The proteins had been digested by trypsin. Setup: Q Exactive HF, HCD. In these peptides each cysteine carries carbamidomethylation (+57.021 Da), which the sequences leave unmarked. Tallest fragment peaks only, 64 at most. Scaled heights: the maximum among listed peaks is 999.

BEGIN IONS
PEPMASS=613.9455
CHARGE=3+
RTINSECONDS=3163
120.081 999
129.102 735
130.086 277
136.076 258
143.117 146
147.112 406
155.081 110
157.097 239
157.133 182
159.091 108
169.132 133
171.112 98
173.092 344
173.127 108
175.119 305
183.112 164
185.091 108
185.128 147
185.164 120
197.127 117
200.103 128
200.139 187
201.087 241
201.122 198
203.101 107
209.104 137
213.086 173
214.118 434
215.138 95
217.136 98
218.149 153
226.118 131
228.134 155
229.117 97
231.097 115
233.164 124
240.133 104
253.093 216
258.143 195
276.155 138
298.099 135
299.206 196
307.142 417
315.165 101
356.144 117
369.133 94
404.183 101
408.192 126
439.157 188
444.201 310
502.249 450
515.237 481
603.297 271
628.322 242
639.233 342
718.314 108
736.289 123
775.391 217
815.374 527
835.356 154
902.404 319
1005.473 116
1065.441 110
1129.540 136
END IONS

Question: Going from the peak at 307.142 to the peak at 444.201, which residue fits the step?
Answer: gap=137.059; residue=histidine (H); residue mass=137.059

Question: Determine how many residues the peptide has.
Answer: 16 residues in total.

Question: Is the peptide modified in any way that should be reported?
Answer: None to report.

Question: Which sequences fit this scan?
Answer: AEGEHDPVTEFIAHCK
ID confidence: very strong

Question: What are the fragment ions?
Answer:
- imm(F), 120.081
- y1-H2O, 129.102
- y1-NH3, 130.086
- y1, 147.112
- a2, 173.092
- b2, 201.087
- y2, 307.142
- AHC internal, 369.133
- GEHD internal, 439.157
- y3, 444.201
- y4, 515.237
- y5, 628.322
- b6, 639.233
- b7, 736.289
- y6, 775.391
- b8, 835.356
- y8, 1005.473
- b10, 1065.441